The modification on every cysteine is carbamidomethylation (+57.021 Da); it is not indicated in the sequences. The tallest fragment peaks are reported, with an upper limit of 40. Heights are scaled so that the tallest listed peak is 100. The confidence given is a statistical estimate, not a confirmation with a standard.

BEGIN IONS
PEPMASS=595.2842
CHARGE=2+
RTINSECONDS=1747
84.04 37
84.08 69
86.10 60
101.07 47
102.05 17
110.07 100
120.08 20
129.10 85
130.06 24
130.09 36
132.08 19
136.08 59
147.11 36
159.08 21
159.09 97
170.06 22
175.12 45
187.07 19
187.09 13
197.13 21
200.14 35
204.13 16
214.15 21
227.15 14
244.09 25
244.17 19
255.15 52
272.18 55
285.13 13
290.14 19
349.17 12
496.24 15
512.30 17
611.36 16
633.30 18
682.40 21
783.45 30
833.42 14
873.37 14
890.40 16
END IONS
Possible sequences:
1) WLQEHFSDK, probability 0.99
Modifications: none
Molecular formula: C55H76N14O16
Monoisotopic mass: 1188.5564 Da
Explained intensity: 57%
Cleavages seen: 5 of 8
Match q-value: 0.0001
Measured neutral mass: 1188.554 Da
Order not fixed by the main ion series: W1-L2, Q3-E4, S7-D8
Matched peaks: 84.04 (imm. E-H2O); 84.08 (imm. K-NH3); 86.10 (imm. L/I); 101.07 (imm. Q); 102.05 (imm. E); 110.07 (imm. H); 120.08 (imm. F); 129.10 (y1-H2O); 130.09 (y1-NH3); 147.11 (y1); 159.09 (imm. W); 272.18 (a2); 349.17 (y3); 496.24 (y4); 633.30 (y5); 873.37 (y7-NH3); 890.40 (y7)
Apparently also in the isolation window: DAGYTAVISHR [z=2] - 175.12 (y1); 187.07 (b2); 244.09 (b3); 512.30 (y4); 611.36 (y5); 682.40 (y6); 783.45 (y7)

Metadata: The sample was obtained from Escherichia coli. Proteolysis was carried out with trypsin. Measured on Q Exactive (HCD).